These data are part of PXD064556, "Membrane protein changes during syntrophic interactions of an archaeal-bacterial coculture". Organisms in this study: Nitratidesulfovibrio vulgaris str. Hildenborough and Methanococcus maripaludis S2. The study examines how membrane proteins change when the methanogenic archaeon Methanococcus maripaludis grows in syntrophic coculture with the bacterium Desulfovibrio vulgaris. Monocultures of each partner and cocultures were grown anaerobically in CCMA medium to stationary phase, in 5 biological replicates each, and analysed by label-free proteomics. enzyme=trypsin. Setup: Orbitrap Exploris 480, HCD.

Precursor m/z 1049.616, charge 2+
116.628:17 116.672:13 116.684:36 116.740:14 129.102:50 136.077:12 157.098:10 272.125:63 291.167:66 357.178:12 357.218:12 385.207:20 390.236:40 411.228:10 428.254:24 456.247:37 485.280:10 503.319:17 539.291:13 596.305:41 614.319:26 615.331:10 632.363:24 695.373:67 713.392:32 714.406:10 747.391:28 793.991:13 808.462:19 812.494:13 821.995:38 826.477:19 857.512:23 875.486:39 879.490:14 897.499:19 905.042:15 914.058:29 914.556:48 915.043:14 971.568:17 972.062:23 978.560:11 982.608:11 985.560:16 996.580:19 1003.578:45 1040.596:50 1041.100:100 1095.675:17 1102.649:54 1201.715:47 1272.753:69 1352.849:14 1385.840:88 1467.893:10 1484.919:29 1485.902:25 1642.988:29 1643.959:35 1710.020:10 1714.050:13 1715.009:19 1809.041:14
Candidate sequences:
1) GVDLAGTVLAVVKKDEIVSGK (confidence 0.99)
Chemical formula: C93H164N24O30
Monoisotopic mass: 2097.2045 Da
Intensity explained: 81%
Residues the ladder does not order: G1-V2, G6-T7, S19-K21
Peaks accounted for: {"129.102": "a2", "157.098": "b2", "272.125": "b3", "291.167": "y3", "357.178": "DLAG internal", "385.207": "b4", "390.236": "y4", "428.254": "a5", "456.247": "b5", "503.319": "y5", "596.305": "b7-H2O", "614.319": "b7", "615.331": "y6-NH3", "632.363": "y6", "695.373": "b8-H2O", "713.392": "b8", "747.391": "y7", "808.462": "b9-H2O", "821.995": "y16^2", "826.477": "b9", "857.512": "y17^2", "875.486": "y8", "879.490": "b10-H2O", "897.499": "b10", "905.042": "y18-H2O^2", "914.058": "y18^2", "914.556": "y18^2 M+1", "971.568": "y19^2", "972.062": "y19^2 M+1", "978.560": "b11-H2O", "985.560": "y9-H2O", "996.580": "b11", "1003.578": "y9", "1040.596": "precursor-H2O^2", "1041.100": "precursor-NH3^2", "1102.649": "y10", "1201.715": "y11", "1272.753": "y12", "1385.840": "y13", "1467.893": "y14-NH3", "1484.919": "y14", "1642.988": "y16"}